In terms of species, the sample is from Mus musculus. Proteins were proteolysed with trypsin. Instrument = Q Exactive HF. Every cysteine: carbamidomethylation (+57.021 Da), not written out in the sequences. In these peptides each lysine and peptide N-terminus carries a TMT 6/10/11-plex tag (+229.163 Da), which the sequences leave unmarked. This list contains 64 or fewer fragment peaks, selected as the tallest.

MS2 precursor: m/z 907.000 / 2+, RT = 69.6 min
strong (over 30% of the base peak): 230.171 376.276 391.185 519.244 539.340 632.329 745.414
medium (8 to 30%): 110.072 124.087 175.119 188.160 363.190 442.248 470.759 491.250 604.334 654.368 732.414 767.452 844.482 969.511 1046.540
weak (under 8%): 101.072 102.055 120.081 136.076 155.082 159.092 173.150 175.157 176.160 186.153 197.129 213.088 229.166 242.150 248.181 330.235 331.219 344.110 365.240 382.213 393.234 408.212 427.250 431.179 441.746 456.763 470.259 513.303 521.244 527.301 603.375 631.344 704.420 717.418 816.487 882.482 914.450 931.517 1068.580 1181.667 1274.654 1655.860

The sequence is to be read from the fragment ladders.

The precursor at m/z 907.000 with charge 2+ has a neutral mass of 1811.985 Da.

Here is the y series, read from the C-terminus and starting from water plus a proton (19.018):
y1 376.276: +357.258 = K(+229.16)
y2 539.340: +163.064 = Y
y3 654.368: +115.028 = D
y4 767.452: +113.084 = L/I
y5 882.482: +115.030 = D
y6 969.511: +87.029 = S
y7 1068.580: +99.069 = V
y8 1181.667: +113.087 = L/I
From the last y ion to the whole peptide (MH+): 631.33 = a gap, not read here

b ions in order from the N-terminus, measured from a proton (1.007):
b2 519.244: +518.237 = possibly C(+57.02) + E, after taking off the terminal +229.16 (order not shown)
b3 632.329: +113.085 = L/I
b4 745.414: +113.085 = L/I
b5 844.482: +99.068 = V
b6 931.517: +87.035 = S
b7 1046.540: +115.023 = D
b9 1274.654: +228.114 = possibly D + L/I, or E + V (order not shown)
Subtract the last b ion from the whole peptide (MH+, less water): 520.33 = possibly K(+229.16) + Y (order not shown)

Together the steps give [518.237 Da]LLVSDLDYK, with each open stretch written as its mass. Mass does not tell L from I, so L stands for either.

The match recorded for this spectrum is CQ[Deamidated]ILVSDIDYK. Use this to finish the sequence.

[TMT6plex]-C[Carbamidomethyl]Q[Deamidated] accounts for the 518.237 gap (calc. 518.236).
Total: 1811.974 Da calculated, 1811.985 Da from the precursor.

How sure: high, 99%
Explained peaks: {"imm Y": 136.076, "intact tag": 230.171, "y(1)": 376.276, "SDID internal": 431.179, "y(5)²⁺": 441.746, "a(2)": 491.250, "b(2)": 519.244, "y(2)": 539.340, "a(3)": 604.334, "b(3)": 632.329, "y(3)": 654.368, "a(4)": 717.418, "b(4)": 745.414, "y(4)": 767.452, "a(5)": 816.487, "b(5)": 844.482, "y(5)": 882.482, "b(6)": 931.517, "y(6)": 969.511, "b(7)": 1046.540, "y(7)": 1068.580, "y(8)": 1181.667, "b(9)": 1274.654}